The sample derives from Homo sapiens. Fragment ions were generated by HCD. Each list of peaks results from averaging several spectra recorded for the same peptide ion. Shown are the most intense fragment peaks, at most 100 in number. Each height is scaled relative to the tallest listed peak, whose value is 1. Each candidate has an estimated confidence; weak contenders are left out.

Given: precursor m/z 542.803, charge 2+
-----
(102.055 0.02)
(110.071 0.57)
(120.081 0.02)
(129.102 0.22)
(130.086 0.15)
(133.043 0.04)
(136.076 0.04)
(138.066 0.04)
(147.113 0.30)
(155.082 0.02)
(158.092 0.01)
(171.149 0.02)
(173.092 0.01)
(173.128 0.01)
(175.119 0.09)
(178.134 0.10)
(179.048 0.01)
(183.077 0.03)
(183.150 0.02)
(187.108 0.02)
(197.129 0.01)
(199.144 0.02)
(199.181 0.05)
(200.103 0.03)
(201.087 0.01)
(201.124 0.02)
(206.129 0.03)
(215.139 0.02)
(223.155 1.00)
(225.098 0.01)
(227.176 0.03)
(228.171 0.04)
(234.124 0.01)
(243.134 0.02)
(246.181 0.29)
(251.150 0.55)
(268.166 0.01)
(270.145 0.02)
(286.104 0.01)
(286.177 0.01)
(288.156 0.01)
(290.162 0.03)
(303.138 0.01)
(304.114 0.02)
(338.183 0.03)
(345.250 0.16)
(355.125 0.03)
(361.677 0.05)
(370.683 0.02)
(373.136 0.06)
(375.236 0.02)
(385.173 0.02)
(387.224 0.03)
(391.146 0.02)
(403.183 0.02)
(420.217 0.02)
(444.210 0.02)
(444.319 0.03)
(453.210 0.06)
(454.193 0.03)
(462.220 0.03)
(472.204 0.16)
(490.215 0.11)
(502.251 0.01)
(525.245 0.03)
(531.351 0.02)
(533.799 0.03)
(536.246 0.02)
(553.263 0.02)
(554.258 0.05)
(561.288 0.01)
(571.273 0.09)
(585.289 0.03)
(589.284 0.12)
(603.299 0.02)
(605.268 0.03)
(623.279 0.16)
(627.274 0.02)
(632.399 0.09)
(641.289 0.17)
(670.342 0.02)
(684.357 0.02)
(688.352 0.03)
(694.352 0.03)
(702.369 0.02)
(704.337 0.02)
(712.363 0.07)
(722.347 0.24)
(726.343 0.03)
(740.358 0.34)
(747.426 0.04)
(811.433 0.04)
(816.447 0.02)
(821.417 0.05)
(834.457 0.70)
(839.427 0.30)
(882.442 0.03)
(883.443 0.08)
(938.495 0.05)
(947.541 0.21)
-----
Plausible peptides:
  HISDTSVVVK (0.99)
PTMs: none
Molecular formula: C47H81N13O16
Monoisotopic mass: 1083.5924 Da
Matched intensity: 77%
Bonds covered: 9 of 9
Stretches of unproven order: none
Peak labels:
110.071 imm. H
129.102 y(1)-H2O+
130.086 y(1)-NH3+
147.113 y(1)+
171.149 internal VV-CO
173.128 internal IS-CO
187.108 internal SV
199.144 internal VV
201.124 internal IS
223.155 a(2)+
228.171 y(2)-H2O+
246.181 y(2)+
251.150 b(2)+
268.166 internal SVV-H2O
270.145 internal TSV-H2O
286.104 internal SDT-H2O
286.177 internal SVV
288.156 internal TSV
304.114 internal SDT
338.183 b(3)+
345.250 y(3)+
361.677 b(7)-H2O++
370.683 b(7)++
387.224 internal TSVV
391.146 internal SDTS
403.183 internal DTSV
420.217 b(8)++
444.319 y(4)+
453.210 b(4)+
531.351 y(5)+
533.799 parent-H2O++
536.246 b(5)-H2O+
554.258 b(5)+
623.279 b(6)-H2O+
632.399 y(6)+
641.289 b(6)+
712.363 a(7)+
722.347 b(7)-H2O+
740.358 b(7)+
747.426 y(7)+
811.433 a(8)+
816.447 y(8)-H2O+
821.417 b(8)-H2O+
834.457 y(8)+
839.427 b(8)+
938.495 b(9)+
947.541 y(9)+